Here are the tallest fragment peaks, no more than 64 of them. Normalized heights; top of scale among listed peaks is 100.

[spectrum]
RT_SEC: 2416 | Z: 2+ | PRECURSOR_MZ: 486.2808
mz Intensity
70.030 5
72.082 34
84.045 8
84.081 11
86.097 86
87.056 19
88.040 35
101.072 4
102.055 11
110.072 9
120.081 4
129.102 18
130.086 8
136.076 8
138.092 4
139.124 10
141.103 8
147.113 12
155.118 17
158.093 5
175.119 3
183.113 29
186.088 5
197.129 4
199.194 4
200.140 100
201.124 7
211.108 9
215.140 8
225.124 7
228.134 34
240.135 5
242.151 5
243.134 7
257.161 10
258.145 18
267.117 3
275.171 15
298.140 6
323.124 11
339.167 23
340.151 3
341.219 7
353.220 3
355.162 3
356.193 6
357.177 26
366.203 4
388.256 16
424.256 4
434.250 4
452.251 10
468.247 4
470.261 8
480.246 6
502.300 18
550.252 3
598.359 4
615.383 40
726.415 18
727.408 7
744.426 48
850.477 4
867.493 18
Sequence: NLELNLQK (0.99)
PTMs: none
Formula: C42H74N12O14
Error: +2.4 ppm
Intensity explained: 69%
Backbone bonds with an ion: 6 of 7
Observed mass: 970.547 Da
Order not fixed by the main ion series: N1-L2
Marked peaks: 147.113 -> y1 +K | 275.171 -> y2 +Q | 388.256 -> y3 +L | 502.300 -> y4 +N | 615.383 -> y5 +L | 744.426 -> y6 +E | 228.134 -> b2 +NL | 357.177 -> b3 +E | 470.261 -> b4 +L | 129.102 -> y1-H2O | 130.086 -> y1-NH3 | 257.161 -> y2-H2O | 258.145 -> y2-NH3 | 598.359 -> y5-NH3 | 726.415 -> y6-H2O | 211.108 -> b2-NH3 | 339.167 -> b3-H2O | 340.151 -> b3-NH3 | 452.251 -> b4-H2O | 87.056 -> a1 | 200.140 -> a2 | 215.140 -> LE-CO internal | 225.124 -> LE-H2O internal | 242.151 -> LQ internal | 243.134 -> LE internal | 341.219 -> LNL internal | 356.193 -> NLQ internal | 84.045 -> immonium E-H2O | 84.081 -> immonium K-NH3 | 86.097 -> immonium L/I | 101.072 -> immonium Q | 102.055 -> immonium E

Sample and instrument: Recorded for this sample: organism: Treponema phagedenis; material: cell pellet. Digestion enzyme: trypsin. Source instrument: Q Exactive.